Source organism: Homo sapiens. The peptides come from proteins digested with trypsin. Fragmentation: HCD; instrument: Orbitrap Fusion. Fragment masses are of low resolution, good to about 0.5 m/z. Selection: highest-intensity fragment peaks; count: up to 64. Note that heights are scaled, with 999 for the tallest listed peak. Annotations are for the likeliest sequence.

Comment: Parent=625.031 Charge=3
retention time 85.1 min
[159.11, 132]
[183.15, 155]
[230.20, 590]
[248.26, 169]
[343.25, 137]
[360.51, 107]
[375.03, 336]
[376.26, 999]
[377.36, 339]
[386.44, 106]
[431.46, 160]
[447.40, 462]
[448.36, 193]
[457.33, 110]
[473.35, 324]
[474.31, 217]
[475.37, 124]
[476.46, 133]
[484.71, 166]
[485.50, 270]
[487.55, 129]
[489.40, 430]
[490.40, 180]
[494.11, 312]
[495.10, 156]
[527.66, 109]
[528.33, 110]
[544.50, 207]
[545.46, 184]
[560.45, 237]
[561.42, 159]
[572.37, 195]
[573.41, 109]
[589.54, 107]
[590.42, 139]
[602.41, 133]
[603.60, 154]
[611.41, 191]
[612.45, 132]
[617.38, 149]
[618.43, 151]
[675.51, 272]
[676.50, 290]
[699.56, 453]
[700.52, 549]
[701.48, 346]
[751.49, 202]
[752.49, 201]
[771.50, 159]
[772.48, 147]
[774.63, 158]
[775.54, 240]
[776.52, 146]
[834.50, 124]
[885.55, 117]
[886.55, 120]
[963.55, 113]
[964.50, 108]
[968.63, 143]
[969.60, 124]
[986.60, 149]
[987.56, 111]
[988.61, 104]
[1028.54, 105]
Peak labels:
* 376.26 = y1
* 447.40 = y2
* 560.45 = y3
* 675.51 = y4
* 774.63 = y5
* 343.25 = b1
* 457.33 = b2
* 572.37 = b3
* 700.52 = b4
* 771.50 = b5
* 885.55 = b6
* 986.60 = b7
* 494.11 = b7(2+)
* 377.36 = y1 M+1
* 448.36 = y2 M+1
* 987.56 = b7 M+1
Peptide call: [TMT6plex]-LNDQANTLVDLAK[TMT6plex]
ID confidence: 0.99
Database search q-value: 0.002 | Source protein: Small conductance calcium-activated potassium channel protein 2 (KCNN2, Q9H2S1) | Position in protein: 472-484 | Organism: Homo sapiens | Precursor neutral mass: 1872.071 Da